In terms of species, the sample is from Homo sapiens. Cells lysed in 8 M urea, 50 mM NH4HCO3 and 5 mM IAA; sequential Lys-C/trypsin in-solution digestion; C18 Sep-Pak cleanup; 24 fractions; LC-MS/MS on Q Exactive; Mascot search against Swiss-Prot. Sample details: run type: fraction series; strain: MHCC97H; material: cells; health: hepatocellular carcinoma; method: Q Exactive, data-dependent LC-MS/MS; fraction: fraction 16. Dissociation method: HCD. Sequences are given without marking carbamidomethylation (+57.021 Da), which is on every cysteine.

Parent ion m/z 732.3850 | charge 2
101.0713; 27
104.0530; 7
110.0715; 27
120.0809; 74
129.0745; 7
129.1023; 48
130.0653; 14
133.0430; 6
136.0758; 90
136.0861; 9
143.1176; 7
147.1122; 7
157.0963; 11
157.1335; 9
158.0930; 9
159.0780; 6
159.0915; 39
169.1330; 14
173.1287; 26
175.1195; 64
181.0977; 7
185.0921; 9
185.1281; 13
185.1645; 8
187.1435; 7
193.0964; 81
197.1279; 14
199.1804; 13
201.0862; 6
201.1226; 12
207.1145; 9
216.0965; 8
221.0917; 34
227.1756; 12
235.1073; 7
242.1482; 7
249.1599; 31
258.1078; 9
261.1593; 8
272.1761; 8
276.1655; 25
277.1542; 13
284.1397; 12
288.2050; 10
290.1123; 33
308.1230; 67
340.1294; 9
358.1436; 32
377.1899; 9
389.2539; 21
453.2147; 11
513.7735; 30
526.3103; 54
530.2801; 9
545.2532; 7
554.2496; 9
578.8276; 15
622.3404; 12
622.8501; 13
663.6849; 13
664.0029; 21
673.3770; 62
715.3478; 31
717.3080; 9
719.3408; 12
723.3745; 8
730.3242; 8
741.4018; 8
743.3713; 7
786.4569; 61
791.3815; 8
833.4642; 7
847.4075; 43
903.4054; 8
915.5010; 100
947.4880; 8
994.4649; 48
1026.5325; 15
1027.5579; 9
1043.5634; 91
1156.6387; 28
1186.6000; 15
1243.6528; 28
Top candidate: GYSLQELFHLTR
Confidence: confident
Mods: none
Chemical formula: C67H102N18O19
Error: -1.0 ppm
Organism: Homo sapiens
Labelled peaks:
y7	915.5010
y8	1043.5634
imm Y	136.0758
a2	193.0964
imm F	120.0809
b3	308.1230
y1	175.1195
y5	673.3770
y6	786.4569
y4	526.3103
b2	221.0917
b3-H2O	290.1123
y8-NH3²⁺	513.7735
y9	1156.6387
imm H	110.0715
imm Q	101.0713
int. SL-CO	173.1287
y2	276.1655
y3	389.2539
y9²⁺	578.8276
y8-NH3	1026.5325
int. SL	201.1226
y10²⁺	622.3404
y1-NH3	158.0930
int. QE	258.1078
int. LF	261.1593
precursor-H2O²⁺	723.3745
b7	791.3815
int. LQ	242.1482